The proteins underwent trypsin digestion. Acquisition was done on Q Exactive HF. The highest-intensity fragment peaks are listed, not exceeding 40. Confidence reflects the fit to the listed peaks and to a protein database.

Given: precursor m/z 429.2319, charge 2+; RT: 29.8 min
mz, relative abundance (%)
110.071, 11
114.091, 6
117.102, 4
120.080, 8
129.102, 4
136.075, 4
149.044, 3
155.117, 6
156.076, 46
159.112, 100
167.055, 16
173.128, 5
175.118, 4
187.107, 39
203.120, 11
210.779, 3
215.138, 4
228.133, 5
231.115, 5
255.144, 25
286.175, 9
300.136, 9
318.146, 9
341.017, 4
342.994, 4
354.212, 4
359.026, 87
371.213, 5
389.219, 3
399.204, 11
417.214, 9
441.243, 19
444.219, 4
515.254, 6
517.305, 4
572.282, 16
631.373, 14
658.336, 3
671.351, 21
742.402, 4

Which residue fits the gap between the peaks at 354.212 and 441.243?
The separation is 87.031, consistent with serine (S) at residue mass 87.032.

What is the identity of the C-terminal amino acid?
Histidine, i.e. H.

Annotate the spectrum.
156.076 y_1
255.144 y_2
354.212 y_3
441.243 y_4
572.282 y_5
671.351 y_6
187.107 b_2
286.175 b_3
417.214 b_4
399.204 b_4-H2O
159.112 a_2
389.219 a_4
203.120 internal-VM-CO
231.115 internal-VM
300.136 internal-VMS-H2O
318.146 internal-VMS
110.071 H immonium

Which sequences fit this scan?
SVVMSVVH - 99%

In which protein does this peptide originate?
ZP domain-containing protein-like isoform X1 (LOC116301747, A0A6P8IIX6, Actinia tenebrosa), residues 429 to 436.

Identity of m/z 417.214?
You are looking at b_4 at m/z 417.214, which corresponds to the first 4 residues (SVVM), charge 1+.